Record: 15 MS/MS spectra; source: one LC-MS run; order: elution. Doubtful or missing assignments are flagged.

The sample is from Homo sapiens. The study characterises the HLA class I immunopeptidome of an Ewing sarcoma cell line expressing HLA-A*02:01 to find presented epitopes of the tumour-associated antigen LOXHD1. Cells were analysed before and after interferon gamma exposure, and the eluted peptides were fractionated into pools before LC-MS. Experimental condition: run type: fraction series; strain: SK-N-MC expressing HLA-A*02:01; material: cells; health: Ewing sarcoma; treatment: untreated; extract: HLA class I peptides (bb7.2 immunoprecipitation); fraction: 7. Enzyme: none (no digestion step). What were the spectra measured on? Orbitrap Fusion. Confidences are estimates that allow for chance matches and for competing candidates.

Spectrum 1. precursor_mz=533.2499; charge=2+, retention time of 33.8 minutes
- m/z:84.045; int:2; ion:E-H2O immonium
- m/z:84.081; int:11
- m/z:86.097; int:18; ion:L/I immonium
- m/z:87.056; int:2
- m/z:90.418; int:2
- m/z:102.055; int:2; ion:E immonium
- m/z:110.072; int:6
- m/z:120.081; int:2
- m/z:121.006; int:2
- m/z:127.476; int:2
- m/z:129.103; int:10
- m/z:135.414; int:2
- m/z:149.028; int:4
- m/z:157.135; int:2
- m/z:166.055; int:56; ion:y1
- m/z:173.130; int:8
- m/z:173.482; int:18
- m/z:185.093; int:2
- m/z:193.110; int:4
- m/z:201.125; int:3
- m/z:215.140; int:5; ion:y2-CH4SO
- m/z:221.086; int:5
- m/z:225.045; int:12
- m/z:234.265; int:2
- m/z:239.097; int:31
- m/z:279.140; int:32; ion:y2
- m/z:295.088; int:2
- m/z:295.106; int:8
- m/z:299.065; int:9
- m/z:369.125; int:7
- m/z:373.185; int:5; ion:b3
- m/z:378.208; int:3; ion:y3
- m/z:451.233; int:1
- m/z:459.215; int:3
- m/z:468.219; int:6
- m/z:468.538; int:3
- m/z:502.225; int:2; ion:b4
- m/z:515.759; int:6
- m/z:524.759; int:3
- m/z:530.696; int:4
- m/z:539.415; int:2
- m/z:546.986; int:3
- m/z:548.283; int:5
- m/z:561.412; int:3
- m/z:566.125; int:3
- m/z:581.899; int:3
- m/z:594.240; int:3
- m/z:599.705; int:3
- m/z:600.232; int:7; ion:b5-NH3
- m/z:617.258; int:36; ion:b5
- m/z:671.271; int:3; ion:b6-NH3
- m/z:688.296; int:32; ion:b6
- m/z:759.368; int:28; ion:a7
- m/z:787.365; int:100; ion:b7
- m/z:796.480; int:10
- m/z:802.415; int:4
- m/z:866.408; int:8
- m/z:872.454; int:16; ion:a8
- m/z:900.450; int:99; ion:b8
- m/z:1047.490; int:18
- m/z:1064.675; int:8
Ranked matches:
1. RTDEDAVLM[Oxidation]	0.95
Precursor mass error: +4.1 ppm | Intensity explained: 64% | Measured neutral mass: 1064.485 Da | Residues the ladder does not order: R1-D3

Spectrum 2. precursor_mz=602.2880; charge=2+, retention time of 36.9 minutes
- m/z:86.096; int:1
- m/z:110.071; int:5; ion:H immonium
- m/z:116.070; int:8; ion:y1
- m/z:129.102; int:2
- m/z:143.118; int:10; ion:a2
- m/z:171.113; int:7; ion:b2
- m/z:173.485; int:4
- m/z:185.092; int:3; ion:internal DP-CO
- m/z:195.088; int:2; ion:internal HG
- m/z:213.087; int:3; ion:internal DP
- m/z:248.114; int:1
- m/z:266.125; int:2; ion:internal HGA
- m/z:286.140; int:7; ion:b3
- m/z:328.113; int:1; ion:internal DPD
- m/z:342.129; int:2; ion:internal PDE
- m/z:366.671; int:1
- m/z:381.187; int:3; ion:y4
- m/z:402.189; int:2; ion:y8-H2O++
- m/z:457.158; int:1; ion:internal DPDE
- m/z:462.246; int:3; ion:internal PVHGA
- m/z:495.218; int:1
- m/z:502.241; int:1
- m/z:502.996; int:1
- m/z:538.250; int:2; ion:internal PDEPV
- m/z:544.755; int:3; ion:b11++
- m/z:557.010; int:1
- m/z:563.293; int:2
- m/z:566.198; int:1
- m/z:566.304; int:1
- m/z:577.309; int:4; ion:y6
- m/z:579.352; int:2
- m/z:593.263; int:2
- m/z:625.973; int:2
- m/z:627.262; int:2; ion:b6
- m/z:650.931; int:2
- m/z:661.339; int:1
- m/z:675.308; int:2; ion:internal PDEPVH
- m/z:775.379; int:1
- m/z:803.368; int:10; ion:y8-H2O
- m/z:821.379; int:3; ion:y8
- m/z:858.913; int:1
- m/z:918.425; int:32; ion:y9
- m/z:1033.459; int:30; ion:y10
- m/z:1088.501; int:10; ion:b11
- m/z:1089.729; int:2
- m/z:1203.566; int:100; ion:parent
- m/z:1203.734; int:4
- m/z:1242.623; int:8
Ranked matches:
1. AVDPDEPVHGAP	0.95
Precursor mass error: +3.9 ppm | Intensity explained: 86% | Measured neutral mass: 1202.561 Da | Residues the ladder does not order: A1-V2, D5-E6, P7-V8, H9-A11

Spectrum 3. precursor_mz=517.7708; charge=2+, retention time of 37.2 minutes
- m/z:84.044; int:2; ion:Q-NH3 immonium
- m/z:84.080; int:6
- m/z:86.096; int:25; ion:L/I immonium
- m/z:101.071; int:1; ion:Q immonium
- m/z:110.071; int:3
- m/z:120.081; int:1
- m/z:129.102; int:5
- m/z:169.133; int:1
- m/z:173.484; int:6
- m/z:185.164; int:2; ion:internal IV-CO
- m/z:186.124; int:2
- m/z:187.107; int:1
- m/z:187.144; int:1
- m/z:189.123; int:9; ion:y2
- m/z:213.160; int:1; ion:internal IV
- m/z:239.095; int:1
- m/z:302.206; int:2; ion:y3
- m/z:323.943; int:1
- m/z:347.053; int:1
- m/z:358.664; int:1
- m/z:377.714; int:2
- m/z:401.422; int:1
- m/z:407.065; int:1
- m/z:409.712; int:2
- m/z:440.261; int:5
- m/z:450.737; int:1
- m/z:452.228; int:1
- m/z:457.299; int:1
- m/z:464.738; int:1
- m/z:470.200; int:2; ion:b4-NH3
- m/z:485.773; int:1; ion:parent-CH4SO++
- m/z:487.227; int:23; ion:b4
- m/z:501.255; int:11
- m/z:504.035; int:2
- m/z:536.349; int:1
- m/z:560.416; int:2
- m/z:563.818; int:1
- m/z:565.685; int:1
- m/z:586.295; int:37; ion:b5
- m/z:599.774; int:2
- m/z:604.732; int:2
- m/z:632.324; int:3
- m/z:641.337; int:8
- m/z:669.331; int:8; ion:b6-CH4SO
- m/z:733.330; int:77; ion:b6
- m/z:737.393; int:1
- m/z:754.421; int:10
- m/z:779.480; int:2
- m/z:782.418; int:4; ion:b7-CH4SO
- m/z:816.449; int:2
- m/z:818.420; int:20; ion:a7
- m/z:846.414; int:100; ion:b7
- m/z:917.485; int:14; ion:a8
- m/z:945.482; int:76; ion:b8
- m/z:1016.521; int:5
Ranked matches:
1. RQSDVM[Oxidation]IVA	0.95
Precursor mass error: +4.3 ppm | Intensity explained: 80% | Measured neutral mass: 1033.527 Da | Residues the ladder does not order: R1-D4

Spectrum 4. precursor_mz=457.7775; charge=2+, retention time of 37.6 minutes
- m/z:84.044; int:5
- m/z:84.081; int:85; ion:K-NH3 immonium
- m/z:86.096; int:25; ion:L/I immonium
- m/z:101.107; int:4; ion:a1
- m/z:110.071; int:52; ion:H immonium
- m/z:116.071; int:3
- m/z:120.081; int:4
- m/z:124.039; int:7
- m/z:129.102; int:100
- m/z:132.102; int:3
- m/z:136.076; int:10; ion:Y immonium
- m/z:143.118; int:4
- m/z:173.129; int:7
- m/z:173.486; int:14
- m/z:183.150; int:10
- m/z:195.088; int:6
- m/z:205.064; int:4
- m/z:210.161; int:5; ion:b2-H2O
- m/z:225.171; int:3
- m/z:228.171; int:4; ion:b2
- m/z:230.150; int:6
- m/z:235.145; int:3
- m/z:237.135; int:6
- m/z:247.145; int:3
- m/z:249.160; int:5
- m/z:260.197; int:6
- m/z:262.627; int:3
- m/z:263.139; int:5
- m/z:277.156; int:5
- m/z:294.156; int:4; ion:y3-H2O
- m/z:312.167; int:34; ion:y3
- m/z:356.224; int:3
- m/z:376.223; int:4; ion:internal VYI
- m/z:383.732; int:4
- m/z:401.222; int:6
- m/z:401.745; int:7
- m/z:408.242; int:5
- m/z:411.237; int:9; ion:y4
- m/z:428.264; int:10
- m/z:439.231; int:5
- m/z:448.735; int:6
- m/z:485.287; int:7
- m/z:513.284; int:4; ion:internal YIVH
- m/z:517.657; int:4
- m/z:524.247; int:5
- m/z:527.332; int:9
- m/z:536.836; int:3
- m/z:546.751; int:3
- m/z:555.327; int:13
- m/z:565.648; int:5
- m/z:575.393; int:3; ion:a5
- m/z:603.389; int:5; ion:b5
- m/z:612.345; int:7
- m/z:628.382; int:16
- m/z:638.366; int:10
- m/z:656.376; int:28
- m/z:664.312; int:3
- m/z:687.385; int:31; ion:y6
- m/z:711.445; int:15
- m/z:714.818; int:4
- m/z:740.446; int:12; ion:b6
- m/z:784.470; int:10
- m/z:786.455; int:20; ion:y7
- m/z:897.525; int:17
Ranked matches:
1. KVYIVHGV	0.95
Precursor mass error: +2.1 ppm | Intensity explained: 43% | Measured neutral mass: 913.540 Da | Residues the ladder does not order: Y3-I4, G7-V8

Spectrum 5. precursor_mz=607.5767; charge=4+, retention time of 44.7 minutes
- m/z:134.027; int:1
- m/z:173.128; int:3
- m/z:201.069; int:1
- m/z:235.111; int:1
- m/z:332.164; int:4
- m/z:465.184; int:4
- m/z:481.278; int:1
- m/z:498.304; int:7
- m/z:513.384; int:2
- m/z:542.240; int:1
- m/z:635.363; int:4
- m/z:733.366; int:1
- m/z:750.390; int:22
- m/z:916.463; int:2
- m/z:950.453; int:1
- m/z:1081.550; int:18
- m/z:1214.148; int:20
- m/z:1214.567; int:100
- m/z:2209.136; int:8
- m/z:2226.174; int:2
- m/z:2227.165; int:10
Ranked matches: none found
Measured neutral mass: 2426.278 Da

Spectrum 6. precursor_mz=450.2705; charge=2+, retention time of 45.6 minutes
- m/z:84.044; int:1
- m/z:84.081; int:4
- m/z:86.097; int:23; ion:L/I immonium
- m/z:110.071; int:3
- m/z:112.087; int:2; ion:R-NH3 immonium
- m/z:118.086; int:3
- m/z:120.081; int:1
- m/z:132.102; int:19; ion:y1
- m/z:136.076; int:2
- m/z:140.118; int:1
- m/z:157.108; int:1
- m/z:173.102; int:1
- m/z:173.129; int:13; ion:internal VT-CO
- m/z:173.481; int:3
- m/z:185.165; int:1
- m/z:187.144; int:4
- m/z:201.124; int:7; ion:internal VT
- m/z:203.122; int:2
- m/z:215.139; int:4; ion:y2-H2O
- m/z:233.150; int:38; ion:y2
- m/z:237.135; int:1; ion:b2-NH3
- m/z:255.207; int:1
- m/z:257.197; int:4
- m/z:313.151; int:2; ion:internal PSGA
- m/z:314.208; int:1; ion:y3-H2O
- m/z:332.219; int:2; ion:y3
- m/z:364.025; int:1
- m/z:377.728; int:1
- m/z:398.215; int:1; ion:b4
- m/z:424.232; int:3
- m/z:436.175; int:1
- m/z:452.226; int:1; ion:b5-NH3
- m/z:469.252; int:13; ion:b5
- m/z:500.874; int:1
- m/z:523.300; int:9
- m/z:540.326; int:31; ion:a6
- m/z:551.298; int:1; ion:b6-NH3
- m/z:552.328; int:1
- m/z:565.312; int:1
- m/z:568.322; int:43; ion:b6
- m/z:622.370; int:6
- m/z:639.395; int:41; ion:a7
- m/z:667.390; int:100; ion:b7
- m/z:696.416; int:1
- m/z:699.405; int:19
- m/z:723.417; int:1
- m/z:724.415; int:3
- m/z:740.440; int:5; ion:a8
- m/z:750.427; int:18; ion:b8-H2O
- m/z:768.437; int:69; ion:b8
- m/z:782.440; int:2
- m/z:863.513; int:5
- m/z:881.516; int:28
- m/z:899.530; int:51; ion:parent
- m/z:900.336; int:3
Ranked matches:
1. RPSGAVVTL	0.95
Precursor mass error: +3.1 ppm | Intensity explained: 80% | Measured neutral mass: 898.526 Da | Residues the ladder does not order: R1-G4

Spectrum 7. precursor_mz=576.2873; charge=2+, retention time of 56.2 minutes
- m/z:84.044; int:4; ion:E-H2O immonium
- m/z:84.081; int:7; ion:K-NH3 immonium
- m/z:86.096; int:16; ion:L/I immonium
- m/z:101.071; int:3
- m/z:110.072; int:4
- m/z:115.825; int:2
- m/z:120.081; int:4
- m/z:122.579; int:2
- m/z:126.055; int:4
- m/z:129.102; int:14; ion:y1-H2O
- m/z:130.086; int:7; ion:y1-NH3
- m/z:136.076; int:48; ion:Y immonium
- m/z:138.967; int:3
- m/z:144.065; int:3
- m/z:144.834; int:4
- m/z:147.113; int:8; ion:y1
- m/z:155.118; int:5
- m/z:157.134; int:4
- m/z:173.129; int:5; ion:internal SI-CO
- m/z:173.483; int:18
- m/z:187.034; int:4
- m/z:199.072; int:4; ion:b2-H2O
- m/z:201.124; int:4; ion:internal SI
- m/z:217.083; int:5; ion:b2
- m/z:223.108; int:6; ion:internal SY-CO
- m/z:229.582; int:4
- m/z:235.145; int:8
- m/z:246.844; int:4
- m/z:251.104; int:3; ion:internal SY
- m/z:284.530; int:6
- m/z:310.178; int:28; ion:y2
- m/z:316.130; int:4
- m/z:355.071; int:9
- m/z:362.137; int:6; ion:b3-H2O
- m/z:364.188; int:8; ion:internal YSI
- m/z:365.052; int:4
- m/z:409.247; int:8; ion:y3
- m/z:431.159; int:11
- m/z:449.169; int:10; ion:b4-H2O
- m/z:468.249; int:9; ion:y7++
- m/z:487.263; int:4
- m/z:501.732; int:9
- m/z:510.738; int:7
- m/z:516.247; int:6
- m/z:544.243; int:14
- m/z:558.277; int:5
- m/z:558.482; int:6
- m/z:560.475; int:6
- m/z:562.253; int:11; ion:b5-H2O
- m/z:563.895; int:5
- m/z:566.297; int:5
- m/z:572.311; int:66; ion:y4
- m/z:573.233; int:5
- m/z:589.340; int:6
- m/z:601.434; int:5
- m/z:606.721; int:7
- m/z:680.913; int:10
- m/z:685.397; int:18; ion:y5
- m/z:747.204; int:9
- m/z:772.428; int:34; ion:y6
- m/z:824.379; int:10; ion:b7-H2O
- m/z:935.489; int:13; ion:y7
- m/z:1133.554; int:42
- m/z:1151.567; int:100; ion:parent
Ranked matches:
1. ESYSIYVYK	0.99
Precursor mass error: +4.7 ppm | Intensity explained: 64% | Measured neutral mass: 1150.560 Da | Residues the ladder does not order: E1-S2

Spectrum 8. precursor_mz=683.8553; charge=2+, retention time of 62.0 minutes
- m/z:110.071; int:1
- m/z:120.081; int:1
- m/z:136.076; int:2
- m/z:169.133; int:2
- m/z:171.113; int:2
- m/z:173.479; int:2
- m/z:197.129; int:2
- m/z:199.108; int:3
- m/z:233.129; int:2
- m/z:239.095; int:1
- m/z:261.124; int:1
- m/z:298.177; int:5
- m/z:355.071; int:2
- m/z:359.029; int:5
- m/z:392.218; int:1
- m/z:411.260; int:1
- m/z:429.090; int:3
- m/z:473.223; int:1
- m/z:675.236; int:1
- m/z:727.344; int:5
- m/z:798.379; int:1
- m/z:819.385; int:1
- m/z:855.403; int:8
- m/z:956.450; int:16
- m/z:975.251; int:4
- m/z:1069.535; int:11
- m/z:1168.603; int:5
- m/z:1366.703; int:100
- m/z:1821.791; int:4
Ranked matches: no confident match
Measured neutral mass: 1365.696 Da

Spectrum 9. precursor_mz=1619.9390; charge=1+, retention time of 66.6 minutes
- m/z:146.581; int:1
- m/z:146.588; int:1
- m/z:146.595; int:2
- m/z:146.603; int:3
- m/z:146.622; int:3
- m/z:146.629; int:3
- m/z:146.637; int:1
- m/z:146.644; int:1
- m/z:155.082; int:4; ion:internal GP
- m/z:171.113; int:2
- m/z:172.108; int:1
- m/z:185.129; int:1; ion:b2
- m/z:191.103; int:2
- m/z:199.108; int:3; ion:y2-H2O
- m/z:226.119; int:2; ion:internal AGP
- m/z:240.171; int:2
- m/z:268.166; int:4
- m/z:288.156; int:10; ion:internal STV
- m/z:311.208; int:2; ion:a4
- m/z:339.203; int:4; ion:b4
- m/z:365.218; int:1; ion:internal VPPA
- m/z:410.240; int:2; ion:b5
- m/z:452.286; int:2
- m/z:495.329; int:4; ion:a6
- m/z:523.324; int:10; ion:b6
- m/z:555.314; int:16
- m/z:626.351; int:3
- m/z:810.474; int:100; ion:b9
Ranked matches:
1. LAGPALSTVPPASLKPT	0.70
Measured neutral mass: 1618.932 Da

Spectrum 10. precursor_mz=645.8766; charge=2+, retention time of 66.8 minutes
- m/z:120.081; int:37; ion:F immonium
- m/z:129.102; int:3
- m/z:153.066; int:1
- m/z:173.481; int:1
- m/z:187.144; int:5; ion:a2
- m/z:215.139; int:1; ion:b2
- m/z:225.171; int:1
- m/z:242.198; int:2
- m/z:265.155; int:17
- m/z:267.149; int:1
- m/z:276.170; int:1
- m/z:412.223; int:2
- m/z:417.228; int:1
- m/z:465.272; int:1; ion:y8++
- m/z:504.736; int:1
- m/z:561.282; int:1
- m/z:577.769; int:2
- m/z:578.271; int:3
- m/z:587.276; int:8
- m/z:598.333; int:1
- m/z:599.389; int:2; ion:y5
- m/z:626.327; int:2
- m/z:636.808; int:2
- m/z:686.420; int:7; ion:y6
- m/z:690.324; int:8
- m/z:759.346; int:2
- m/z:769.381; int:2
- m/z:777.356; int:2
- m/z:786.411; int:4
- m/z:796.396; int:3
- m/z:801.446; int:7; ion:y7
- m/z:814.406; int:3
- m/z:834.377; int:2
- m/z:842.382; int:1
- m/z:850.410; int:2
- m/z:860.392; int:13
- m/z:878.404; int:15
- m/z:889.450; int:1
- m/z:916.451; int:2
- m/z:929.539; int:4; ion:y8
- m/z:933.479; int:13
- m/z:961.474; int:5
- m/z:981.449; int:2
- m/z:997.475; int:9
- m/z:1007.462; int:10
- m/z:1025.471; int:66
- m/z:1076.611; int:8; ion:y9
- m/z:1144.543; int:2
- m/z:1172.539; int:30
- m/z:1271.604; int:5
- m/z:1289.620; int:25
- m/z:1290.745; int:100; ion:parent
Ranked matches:
1. TLFKDSPLRTL	0.95
Precursor mass error: +3.3 ppm | Intensity explained: 38% | Measured neutral mass: 1289.739 Da | Residues the ladder does not order: T1-L2, P7-L11
Apparently also in the isolation window: RIM[Oxidation]SGESTFFV (2+, m/z 645.32): y2 265.155, y3 412.223, b3 417.228, b5 561.282, b6 690.324, b7 777.356, b8 878.404, b9 1025.471, b10 1172.539

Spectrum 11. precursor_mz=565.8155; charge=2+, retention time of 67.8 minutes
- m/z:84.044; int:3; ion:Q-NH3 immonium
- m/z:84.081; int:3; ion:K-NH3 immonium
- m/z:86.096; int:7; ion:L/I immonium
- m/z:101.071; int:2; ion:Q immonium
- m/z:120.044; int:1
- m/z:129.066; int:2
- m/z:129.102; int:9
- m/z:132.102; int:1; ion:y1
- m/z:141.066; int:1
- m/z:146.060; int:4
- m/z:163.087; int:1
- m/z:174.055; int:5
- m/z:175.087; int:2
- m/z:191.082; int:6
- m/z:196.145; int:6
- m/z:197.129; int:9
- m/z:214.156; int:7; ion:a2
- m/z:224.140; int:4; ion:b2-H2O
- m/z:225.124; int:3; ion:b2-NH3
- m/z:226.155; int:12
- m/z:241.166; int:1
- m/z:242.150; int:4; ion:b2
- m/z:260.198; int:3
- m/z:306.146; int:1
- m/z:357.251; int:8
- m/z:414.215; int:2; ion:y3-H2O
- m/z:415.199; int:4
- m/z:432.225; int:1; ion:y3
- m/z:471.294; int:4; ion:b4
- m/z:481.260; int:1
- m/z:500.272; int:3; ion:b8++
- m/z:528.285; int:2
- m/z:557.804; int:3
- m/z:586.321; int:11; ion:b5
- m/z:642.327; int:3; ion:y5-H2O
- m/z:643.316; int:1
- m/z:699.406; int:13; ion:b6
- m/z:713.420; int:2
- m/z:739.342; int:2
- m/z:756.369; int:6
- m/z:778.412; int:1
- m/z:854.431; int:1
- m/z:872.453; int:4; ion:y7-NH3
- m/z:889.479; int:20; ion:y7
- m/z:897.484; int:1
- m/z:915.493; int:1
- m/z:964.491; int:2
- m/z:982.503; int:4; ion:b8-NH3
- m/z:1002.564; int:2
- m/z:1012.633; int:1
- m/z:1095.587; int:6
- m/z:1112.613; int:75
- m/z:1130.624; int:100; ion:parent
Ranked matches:
1. LQKTDLYHL	0.85
Precursor mass error: +2.9 ppm | Intensity explained: 52% | Measured neutral mass: 1129.616 Da | Residues the ladder does not order: L1-Q2, K3-T4, Y7-H8

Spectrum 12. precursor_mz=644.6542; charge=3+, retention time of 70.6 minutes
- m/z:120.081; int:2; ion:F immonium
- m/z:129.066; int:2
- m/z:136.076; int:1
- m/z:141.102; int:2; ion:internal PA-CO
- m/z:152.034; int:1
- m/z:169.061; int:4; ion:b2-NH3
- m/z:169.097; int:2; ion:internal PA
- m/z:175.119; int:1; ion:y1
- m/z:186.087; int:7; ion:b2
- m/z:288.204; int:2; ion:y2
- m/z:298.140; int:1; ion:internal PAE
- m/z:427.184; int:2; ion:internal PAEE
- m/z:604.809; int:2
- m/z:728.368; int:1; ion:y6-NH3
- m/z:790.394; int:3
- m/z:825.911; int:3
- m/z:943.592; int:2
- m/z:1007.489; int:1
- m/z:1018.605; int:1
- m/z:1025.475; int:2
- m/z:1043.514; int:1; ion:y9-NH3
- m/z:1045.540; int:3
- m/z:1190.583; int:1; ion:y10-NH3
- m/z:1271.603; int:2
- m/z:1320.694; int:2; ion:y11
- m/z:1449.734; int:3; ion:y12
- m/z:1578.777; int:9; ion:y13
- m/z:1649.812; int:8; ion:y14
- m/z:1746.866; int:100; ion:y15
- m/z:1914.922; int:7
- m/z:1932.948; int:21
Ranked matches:
1. GQPAEEIFESVGDRELR	0.90
Precursor mass error: +1.2 ppm | Intensity explained: 75% | Measured neutral mass: 1930.941 Da | Residues the ladder does not order: G1-Q2, I7-E15

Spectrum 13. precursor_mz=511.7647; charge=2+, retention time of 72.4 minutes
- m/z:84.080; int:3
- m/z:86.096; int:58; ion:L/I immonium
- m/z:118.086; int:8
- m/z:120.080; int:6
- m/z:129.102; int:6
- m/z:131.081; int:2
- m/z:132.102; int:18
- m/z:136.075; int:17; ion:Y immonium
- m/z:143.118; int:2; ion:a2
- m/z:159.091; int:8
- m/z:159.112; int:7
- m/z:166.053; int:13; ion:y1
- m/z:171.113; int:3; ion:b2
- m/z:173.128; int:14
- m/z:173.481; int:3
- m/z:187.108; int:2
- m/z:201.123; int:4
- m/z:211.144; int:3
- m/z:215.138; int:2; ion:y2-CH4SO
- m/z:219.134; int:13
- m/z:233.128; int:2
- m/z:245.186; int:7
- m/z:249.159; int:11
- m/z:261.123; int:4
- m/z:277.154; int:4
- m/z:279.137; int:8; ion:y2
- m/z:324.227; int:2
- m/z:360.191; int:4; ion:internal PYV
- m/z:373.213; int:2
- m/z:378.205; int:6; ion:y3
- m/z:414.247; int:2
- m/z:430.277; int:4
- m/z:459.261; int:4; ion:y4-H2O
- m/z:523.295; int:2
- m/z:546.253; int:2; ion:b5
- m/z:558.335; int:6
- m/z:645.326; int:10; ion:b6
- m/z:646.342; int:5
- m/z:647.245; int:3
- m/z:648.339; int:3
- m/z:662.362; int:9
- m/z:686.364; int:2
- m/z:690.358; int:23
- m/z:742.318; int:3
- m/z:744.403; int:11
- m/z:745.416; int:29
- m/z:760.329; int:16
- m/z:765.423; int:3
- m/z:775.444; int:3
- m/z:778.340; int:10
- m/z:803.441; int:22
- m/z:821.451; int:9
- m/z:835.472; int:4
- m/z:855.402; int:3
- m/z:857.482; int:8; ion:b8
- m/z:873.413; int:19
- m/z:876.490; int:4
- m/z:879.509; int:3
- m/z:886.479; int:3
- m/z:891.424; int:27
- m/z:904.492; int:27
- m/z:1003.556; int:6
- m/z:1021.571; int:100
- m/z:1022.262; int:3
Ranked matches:
1. VADPYVVIM[Oxidation]	0.75
Measured neutral mass: 1021.515 Da

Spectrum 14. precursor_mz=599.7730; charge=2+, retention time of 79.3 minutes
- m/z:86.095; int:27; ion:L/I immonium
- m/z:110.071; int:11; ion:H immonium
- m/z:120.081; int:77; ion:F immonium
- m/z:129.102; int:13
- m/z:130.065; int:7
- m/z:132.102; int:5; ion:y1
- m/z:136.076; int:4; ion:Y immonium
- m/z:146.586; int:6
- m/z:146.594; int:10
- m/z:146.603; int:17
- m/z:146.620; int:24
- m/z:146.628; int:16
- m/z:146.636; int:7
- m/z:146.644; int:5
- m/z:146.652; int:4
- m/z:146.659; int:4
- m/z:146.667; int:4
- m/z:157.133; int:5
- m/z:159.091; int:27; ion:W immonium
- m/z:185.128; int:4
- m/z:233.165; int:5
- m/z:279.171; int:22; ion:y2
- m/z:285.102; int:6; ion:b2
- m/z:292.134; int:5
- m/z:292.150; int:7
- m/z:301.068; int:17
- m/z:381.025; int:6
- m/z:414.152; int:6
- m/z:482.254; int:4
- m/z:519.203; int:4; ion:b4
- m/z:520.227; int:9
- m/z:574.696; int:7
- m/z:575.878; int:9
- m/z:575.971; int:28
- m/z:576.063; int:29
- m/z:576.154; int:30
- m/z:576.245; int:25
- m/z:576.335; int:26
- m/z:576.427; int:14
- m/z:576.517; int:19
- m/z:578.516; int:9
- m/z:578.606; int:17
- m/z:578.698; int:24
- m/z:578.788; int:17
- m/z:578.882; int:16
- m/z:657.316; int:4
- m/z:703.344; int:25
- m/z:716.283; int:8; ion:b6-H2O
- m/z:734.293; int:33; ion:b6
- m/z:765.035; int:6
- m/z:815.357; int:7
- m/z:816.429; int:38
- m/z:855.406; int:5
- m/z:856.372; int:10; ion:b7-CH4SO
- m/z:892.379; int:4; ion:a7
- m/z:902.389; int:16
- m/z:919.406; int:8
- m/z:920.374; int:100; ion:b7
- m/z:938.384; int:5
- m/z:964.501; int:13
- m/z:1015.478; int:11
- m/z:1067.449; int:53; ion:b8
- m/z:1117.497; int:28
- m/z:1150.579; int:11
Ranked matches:
1. HM[Oxidation]YASQWFL	0.85
Precursor mass error: +3.1 ppm | Intensity explained: 39% | Measured neutral mass: 1197.531 Da | Residues the ladder does not order: H1-M2, Y3-A4, S5-Q6

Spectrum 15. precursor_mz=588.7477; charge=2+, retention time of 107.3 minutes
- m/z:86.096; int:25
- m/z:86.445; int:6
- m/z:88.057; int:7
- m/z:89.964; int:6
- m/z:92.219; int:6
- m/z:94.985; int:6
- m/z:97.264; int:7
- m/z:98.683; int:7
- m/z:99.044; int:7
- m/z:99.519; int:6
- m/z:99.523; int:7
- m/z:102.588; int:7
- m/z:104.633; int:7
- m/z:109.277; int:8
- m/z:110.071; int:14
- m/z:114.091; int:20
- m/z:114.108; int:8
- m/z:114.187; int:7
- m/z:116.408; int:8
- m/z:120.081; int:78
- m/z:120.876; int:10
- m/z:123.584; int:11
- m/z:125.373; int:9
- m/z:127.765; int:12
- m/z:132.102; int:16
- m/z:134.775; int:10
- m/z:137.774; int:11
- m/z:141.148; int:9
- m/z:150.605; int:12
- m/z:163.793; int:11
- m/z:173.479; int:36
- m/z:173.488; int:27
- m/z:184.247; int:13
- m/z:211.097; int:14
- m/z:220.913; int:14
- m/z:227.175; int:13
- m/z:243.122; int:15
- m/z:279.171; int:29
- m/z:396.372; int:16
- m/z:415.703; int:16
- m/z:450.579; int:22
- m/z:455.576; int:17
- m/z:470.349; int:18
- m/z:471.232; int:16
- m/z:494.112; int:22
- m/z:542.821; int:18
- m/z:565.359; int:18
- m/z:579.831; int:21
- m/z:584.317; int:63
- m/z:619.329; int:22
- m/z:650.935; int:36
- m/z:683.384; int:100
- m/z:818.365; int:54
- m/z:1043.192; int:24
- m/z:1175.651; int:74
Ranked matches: none found
Measured neutral mass: 1175.481 Da